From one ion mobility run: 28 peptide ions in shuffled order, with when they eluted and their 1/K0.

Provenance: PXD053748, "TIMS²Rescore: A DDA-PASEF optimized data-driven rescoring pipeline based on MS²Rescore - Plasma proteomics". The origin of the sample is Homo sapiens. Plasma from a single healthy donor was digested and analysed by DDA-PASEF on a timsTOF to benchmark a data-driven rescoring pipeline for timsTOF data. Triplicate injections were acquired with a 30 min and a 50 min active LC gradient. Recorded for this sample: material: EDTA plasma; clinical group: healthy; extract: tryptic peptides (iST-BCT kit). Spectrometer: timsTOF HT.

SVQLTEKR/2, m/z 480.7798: 8.8 min, 1/K0 0.833
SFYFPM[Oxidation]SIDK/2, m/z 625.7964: 47.9 min, 1/K0 0.937
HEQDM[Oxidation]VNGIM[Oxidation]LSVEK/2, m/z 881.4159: 35.9 min, 1/K0 1.079
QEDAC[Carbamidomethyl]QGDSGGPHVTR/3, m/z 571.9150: 8.5 min, 1/K0 0.861
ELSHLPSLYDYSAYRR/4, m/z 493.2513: 46.4 min, 1/K0 0.810
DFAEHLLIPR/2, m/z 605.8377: 48.3 min, 1/K0 0.961
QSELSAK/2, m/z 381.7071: 6.3 min, 1/K0 0.767
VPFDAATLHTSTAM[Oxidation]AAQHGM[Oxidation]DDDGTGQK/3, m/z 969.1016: 34.3 min, 1/K0 1.071
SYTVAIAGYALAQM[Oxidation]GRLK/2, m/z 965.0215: 48.6 min, 1/K0 1.263
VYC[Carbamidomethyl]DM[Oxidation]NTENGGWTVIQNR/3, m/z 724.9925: 43.2 min, 1/K0 0.968
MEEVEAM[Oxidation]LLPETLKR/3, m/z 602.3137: 47.6 min, 1/K0 0.909
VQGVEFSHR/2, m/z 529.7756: 15.8 min, 1/K0 0.889
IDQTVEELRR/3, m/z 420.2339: 21.4 min, 1/K0 0.737
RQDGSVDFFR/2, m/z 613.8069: 34.3 min, 1/K0 0.962
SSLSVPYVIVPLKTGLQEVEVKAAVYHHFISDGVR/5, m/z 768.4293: 51.5 min, 1/K0 1.048
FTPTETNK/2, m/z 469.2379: 9.5 min, 1/K0 0.798
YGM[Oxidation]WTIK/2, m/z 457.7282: 34.3 min, 1/K0 0.802
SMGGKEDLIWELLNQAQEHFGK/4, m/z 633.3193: 51.9 min, 1/K0 0.851
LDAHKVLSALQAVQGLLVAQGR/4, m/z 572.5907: 52.0 min, 1/K0 0.842
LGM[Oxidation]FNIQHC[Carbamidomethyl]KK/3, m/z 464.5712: 18.3 min, 1/K0 0.748
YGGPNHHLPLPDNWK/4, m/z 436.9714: 40.4 min, 1/K0 0.735
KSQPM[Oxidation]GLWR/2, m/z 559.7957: 20.2 min, 1/K0 0.886
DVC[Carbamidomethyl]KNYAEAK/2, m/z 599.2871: 8.6 min, 1/K0 0.925
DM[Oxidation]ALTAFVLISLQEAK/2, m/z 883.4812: 52.4 min, 1/K0 1.210
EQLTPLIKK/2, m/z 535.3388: 27.3 min, 1/K0 0.886
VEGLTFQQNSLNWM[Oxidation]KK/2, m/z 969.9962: 46.6 min, 1/K0 1.186
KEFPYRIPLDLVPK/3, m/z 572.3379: 49.7 min, 1/K0 0.823
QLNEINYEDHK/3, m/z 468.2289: 20.0 min, 1/K0 0.771